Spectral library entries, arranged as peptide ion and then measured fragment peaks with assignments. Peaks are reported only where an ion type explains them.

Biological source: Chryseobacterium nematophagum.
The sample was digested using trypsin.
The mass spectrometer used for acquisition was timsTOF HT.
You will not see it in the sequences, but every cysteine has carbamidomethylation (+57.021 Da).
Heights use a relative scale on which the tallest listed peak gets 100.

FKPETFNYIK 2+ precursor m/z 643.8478
1) 260.196=2 "y2"
2) 276.168=3 "b2"
3) 492.205=1 "int(ETFN)"
4) 589.257=2 "int(PETFN)"
5) 634.842=2 "parent-H2O++"
6) 635.326=2 "parent-NH3++"
7) 684.367=2 "y5"
8) 752.324=14 "int(PETFNY)"
9) 785.422=13 "y6"
10) 847.399=2 "b7-NH3"
11) 864.418=8 "b7"
12) 896.438=2 "y7-H2O"
13) 914.458=7 "y7"
14) 993.510=2 "y8-H2O"
15) 994.487=6 "y8-NH3"
16) 1011.516=100 "y8"
17) 1027.489=2 "b8"
18) 1139.609=8 "y9"
Certainty: very strong

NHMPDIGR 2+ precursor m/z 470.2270
1) 235.089=8 "b2-NH3"
2) 252.111=13 "b2"
3) 345.227=20 "y3"
4) 383.156=32 "b3"
5) 413.203=9 "y7++"
6) 460.246=18 "y4"
7) 540.281=9 "y5-NH3"
8) 557.309=88 "y5"
9) 671.312=14 "y6-NH3"
10) 688.346=100 "y6"
Certainty: very strong

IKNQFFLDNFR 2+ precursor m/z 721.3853
1) 322.191=2 "y2"
2) 356.229=5 "b3"
3) 436.232=5 "y3"
4) 484.285=2 "b4"
5) 534.769=1 "y8-H2O++"
6) 551.255=2 "y4"
7) 656.331=3 "y10-NH3++"
8) 664.348=5 "y5"
9) 712.378=2 "parent-H2O++"
10) 712.860=2 "parent-NH3++"
11) 811.409=18 "y6"
12) 958.480=7 "y7"
13) 1006.534=2 "b8"
14) 1069.500=1 "y8-NH3"
15) 1086.536=6 "y8"
16) 1183.564=3 "y9-NH3"
17) 1200.576=20 "y9"
18) 1328.674=17 "y10"
19) 1441.759=100 "parent"
Certainty: very strong